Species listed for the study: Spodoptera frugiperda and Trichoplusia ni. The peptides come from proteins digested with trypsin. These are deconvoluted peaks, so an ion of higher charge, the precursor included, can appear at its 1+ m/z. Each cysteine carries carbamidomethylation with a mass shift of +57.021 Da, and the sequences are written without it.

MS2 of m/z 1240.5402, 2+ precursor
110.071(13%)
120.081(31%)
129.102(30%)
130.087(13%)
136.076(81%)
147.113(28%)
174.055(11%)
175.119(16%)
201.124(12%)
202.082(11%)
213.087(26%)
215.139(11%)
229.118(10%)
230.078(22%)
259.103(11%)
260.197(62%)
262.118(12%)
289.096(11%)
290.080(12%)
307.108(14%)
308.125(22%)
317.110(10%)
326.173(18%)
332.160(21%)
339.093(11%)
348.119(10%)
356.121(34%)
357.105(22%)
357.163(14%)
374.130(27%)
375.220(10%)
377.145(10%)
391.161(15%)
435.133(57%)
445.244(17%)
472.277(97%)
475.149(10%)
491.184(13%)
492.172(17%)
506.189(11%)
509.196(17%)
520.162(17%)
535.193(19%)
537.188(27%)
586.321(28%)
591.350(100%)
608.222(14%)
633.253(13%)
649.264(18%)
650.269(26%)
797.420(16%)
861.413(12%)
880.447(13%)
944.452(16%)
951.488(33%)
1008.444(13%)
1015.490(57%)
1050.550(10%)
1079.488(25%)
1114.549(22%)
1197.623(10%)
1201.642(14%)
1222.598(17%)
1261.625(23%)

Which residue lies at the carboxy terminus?
It is lysine (K).

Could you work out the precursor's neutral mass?
2479.066 Da, found by subtracting 1.00728 from the m/z and multiplying the difference by 2.

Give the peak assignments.
- F immonium, 120.081
- y(1)-H2O, 129.102
- y(1)-NH3, 130.087
- Y immonium, 136.076
- y(1), 147.113
- int LD-CO, 201.124
- a(2), 202.082
- int PD, 213.087
- int LD, 229.118
- b(2), 230.078
- int NSG, 259.103
- y(2), 260.197
- int FN, 262.118
- int SGY, 308.125
- b(3), 317.110
- int PDL, 326.173
- b(4)-H2O, 356.121
- b(4)-NH3, 357.105
- b(4), 374.130
- y(3), 375.220
- int DFN, 377.145
- int FNE, 391.161
- y(4), 472.277
- int DFNE, 506.189
- a(5), 509.196
- b(5)-NH3, 520.162
- b(5), 537.188
- y(5), 586.321
- b(6)-NH3, 633.253
- b(6), 650.269
- y(7)-CH4SO, 797.420
- y(7), 861.413
- y(8)-CH4SO, 944.452
- y(8), 1008.444
- y(9)-CH4SO, 1015.490
- y(9), 1079.488
- y(10)-CH4SO, 1114.549
- y(11)-CH4SO, 1261.625

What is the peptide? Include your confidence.
DNSGYLDFNEFVAM(ox)M(ox)QNPDLK, very strong

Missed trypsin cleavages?
Missed sites: 0.

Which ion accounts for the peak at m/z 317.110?
The signal at m/z 317.110 corresponds to b(3), namely the first 3 residues (DNS), charge 1+.

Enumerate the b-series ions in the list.
b2, b3, b4, b5 and b6.

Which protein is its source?
rhomboid protease (LOC118274876, A0A9R0EPB3, Spodoptera frugiperda), residues 71 to 91.